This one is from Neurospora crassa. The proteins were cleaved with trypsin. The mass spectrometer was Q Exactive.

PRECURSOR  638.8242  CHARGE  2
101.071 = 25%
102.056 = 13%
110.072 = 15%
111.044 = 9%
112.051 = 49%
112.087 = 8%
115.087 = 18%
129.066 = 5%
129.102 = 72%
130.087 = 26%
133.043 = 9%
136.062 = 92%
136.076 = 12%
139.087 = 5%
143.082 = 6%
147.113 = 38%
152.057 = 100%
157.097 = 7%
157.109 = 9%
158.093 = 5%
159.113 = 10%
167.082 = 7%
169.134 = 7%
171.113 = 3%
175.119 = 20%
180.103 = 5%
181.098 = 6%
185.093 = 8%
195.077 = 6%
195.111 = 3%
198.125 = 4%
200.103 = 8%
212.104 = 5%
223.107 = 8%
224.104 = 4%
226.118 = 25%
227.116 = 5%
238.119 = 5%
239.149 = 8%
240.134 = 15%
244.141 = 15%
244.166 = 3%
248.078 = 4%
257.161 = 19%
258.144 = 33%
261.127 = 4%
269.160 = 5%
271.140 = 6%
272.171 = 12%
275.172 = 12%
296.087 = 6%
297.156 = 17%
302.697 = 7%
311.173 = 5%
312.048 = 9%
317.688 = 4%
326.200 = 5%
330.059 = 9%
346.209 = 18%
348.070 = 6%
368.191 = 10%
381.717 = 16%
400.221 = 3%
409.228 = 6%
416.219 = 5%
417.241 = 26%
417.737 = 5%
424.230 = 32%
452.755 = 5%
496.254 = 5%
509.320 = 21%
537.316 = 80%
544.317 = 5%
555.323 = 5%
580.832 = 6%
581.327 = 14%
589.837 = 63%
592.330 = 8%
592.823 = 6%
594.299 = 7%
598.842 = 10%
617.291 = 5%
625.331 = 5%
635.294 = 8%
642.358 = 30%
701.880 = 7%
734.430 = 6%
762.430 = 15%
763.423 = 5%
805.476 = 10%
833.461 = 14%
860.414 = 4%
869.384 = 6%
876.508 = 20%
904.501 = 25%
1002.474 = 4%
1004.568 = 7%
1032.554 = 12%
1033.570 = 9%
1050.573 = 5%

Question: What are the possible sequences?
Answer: RSPT[Phospho]IPQAAQK (confidence 0.90); alternatively RS[Phospho]PTIPQAAQK (confidence 0.10)
Too few site-determining ions to place the modification firmly.

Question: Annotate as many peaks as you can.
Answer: 101.071 [immonium Q]; 112.087 [immonium R-NH3]; 129.102 [y1-H2O+]; 130.087 [y1-NH3+]; 147.113 [y1+]; 227.116 [b2-NH3+]; 244.141 [b2+]; 257.161 [y2-H2O+]; 258.144 [y2-NH3+]; 269.160 [b5-H3PO4++]; 271.140 [internal QAA]; 275.172 [y2+]; 297.156 [internal PQA]; 317.688 [b6-H3PO4++]; 346.209 [y3+]; 368.191 [internal PQAA]; 381.717 [b7-H3PO4++]; 400.221 [y4-NH3+]; 424.230 [b4-H3PO4+]; 452.755 [b9-H3PO4++]; 496.254 [internal PQAAQ]; 537.316 [b5-H3PO4+]; 589.837 [prec-H3PO4++]; 625.331 [y6-NH3+]; 635.294 [b5+]; 642.358 [y6+]; 762.430 [b7-H3PO4+]; 833.461 [b8-H3PO4+]; 904.501 [b9-H3PO4+]; 1002.474 [b9+]; 1032.554 [b10-H3PO4+]

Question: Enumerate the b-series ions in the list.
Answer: b2, b5 and b9.

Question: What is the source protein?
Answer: Leucine Rich Repeat domain-containing protein (NCU00046, U9WGL9), residues 314 to 324.

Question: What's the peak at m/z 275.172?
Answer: The identity of the m/z 275.172 peak is y2+: the last 2 residues (QK), charge 1+.

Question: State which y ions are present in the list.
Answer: y1, y2, y3 and y6.